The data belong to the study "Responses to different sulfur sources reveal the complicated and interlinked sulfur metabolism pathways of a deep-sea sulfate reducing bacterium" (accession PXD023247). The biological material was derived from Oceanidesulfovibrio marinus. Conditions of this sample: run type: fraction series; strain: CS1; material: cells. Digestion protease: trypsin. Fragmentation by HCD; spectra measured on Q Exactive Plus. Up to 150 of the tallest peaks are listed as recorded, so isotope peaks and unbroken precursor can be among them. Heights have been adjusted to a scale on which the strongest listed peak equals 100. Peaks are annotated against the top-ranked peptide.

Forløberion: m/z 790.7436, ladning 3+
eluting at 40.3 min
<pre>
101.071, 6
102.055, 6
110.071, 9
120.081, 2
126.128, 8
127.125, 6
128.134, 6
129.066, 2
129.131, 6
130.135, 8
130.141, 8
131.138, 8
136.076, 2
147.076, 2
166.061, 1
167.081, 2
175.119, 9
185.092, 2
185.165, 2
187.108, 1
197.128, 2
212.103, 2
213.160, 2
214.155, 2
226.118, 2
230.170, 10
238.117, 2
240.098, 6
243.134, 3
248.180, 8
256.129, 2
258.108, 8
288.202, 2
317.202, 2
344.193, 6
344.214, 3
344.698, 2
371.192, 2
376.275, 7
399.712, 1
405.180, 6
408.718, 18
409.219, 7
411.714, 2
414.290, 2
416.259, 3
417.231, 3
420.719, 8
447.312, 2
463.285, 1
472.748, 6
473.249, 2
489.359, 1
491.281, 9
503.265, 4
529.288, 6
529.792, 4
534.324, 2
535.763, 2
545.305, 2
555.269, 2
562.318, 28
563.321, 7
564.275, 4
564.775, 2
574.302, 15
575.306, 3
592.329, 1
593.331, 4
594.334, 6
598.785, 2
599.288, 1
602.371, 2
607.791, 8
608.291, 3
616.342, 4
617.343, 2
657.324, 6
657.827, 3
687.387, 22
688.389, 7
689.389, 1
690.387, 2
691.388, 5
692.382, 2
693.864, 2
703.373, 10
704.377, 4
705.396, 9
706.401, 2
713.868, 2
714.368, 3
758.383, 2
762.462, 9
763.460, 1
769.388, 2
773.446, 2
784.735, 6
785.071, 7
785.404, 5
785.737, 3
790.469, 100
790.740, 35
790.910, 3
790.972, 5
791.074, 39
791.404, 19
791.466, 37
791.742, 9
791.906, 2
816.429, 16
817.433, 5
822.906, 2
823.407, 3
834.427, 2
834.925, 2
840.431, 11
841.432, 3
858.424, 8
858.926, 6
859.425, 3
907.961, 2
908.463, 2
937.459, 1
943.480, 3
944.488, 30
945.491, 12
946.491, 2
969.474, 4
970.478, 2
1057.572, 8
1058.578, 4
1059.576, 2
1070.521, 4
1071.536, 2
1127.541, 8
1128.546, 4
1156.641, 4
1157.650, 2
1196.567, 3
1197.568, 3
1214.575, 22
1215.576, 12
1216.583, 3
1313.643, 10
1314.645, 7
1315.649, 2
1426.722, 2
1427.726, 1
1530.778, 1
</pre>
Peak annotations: 101.07 (immonium Q) | 102.06 (immonium E) | 110.07 (immonium H) | 126.13 (reporter) | 127.13 (reporter) | 128.13 (reporter) | 129.13 (reporter) | 130.14 (reporter) | 130.14 (reporter) | 131.14 (reporter) | 175.12 (y1) | 185.17 (int IV-CO) | 187.11 (int VS) | 213.16 (int IV) | 230.17 (whole tag) | 240.10 (int EQ-H2O) | 243.13 (int LE) | 258.11 (int EQ) | 288.20 (y2) | 317.20 (b1) | 371.19 (int LEQ) | 411.71 (y7-H2O^2+) | 416.26 (y3) | 420.72 (y7^2+) | 503.27 (b3) | 535.76 (y9^2+) | 545.31 (y4) | 555.27 (y10-H2O^2+) | 564.28 (y10^2+) | 564.78 (y10^2+ M+1) | 574.30 (b4) | 575.31 (b4 M+1) | 598.79 (y11-H2O^2+) | 599.29 (y11-H2O^2+ M+1) | 607.79 (y11^2+) | 608.29 (y11^2+ M+1) | 616.34 (y5) | 617.34 (y5 M+1) | 657.32 (y12^2+) | 657.83 (y12^2+ M+1) | 687.39 (b5) | 688.39 (b5 M+1) | 689.39 (b5 M+2) | 703.37 (y6) | 704.38 (y6 M+1) | 713.87 (y13^2+) | 714.37 (y13^2+ M+1) | 769.39 (y14-NH3^2+) | 784.74 (prec-H2O^3+) | 785.07 (prec-H2O^3+ M+1) | 785.40 (prec-H2O^3+ M+2) | 785.74 (prec-H2O^3+ M+3) | 790.74 (prec^3+) | 791.07 (prec^3+ M+1) | 791.40 (prec^3+ M+2) | 791.74 (prec^3+ M+3) | 816.43 (b6) | 817.43 (b6 M+1) | 823.41 (y7-NH3) | 834.43 (b14^2+) | 834.93 (b14^2+ M+1) | 840.43 (y7) | 841.43 (y7 M+1) | 944.49 (b7) | 945.49 (b7 M+1) | 946.49 (b7 M+2) | 969.47 (y8) | 970.48 (y8 M+1) | 1057.57 (b8) | 1058.58 (b8 M+1) | 1059.58 (b8 M+2) | 1070.52 (y9) | 1127.54 (y10) | 1128.55 (y10 M+1) | 1156.64 (b9) | 1157.65 (b9 M+1) | 1196.57 (y11-H2O) | 1197.57 (y11-H2O M+1) | 1214.58 (y11) | 1215.58 (y11 M+1) | 1216.58 (y11 M+2) | 1313.64 (y12) | 1314.65 (y12 M+1) | 1315.65 (y12 M+2) | 1426.72 (y13) | 1427.73 (y13 M+1) | 1530.78 (b13)
Candidates:
  [TMT6plex]-SGEALEQIVSGTEHSAEQIR (99%)
Mods: a TMT 6/10/11-plex tag on the N-terminus | Chemical formula: C96[13C]4H165N28[15N]O37 | Calculated monoisotopic mass: 2369.2026 Da | Bond coverage: 18 of 19 | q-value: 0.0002 | Measured neutral mass: 2369.209 Da | Residues the ladder does not order: G2-E3